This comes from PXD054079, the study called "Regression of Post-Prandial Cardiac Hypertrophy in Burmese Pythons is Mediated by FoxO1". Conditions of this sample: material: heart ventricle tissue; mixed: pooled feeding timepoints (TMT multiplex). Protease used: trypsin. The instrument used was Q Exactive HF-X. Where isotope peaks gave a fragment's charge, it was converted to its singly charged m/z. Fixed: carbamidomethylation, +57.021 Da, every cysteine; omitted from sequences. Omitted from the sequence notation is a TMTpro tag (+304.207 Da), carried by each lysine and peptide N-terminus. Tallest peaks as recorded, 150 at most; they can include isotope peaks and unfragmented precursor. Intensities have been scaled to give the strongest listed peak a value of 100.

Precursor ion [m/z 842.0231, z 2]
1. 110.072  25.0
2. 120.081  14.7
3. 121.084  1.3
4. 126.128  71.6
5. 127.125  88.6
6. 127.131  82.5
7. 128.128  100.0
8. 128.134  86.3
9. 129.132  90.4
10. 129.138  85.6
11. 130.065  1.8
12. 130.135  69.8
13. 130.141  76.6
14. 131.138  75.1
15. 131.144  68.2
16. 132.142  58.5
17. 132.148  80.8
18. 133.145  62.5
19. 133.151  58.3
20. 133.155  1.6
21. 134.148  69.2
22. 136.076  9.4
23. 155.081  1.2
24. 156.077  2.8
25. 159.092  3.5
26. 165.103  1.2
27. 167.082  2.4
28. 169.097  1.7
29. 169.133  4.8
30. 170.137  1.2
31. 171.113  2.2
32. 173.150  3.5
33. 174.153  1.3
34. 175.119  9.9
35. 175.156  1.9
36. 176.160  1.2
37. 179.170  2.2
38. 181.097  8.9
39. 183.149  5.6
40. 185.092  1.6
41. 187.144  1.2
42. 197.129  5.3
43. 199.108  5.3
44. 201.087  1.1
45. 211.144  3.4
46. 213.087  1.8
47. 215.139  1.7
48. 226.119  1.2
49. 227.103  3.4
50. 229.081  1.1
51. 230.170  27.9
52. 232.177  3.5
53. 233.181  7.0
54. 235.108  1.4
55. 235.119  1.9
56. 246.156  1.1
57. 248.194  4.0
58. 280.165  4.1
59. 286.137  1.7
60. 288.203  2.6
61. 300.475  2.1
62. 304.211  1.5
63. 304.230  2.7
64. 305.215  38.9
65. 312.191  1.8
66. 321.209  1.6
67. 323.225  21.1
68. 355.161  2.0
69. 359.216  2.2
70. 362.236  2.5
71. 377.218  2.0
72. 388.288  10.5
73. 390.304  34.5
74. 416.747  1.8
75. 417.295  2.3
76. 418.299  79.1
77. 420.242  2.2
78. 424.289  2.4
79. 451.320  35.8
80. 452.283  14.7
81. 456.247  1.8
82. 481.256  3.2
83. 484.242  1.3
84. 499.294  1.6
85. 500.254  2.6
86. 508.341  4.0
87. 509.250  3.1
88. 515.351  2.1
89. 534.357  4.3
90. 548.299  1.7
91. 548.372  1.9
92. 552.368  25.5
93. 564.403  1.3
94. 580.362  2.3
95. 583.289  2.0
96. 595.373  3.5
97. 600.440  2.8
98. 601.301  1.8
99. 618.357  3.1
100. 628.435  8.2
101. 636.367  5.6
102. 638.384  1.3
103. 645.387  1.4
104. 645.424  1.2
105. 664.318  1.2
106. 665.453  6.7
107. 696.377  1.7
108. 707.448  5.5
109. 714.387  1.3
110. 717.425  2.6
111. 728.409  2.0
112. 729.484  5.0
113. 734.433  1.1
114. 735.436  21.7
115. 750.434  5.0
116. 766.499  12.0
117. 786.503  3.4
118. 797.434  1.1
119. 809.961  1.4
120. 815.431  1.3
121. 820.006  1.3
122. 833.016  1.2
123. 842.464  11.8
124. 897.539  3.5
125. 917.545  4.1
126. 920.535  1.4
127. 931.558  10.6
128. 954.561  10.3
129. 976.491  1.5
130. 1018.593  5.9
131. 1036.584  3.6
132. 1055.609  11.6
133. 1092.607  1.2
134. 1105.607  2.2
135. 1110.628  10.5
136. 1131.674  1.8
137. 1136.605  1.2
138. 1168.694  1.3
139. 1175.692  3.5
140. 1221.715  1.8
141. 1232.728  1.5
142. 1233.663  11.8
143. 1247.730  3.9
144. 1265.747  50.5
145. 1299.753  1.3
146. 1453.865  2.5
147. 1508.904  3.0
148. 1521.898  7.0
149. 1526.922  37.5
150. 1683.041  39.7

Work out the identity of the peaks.
y1 +K: 451.320
y2 +T: 552.368
y3 +I: 665.453
y4 +T: 766.499
y5 +M: 897.539
y6 +G: 954.561
y7 +T: 1055.609
y8 +L: 1168.694
y9 +P: 1265.747
b1 +L: 418.299
b2 +P: 515.351
b3 +L: 628.435
b4 +T: 729.484
b5 +G: 786.503
b6 +M: 917.545
b7 +T: 1018.593
b8 +I: 1131.674
b9 +T: 1232.728
y2-18: 534.357
y9-18: 1247.730
a1: 390.304
a3: 600.440
prec-18^2: 833.016
prec: 1683.041
internal-PLT: 312.191
internal-PLTGM: 500.254
internal-PLTGMT: 601.301
tag ion: 305.215
reporter: 126.128
reporter: 127.125
reporter: 127.131
reporter: 128.128
reporter: 128.134
reporter: 129.132
reporter: 129.138
reporter: 130.135
reporter: 130.141
reporter: 131.138
reporter: 131.144
reporter: 132.142
reporter: 132.148
reporter: 133.145
reporter: 133.151
reporter: 133.155
reporter: 134.148

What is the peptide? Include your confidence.
LPLTGMTITK
Estimated confidence: very strong, 99%

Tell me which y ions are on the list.
y1, y2, y3, y4, y5, y6, y7, y8 and y9.

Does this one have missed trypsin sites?
It has none.

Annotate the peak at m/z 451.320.
The peak at m/z 451.320 belongs to y1, i.e. the last residue (K), charge 1+.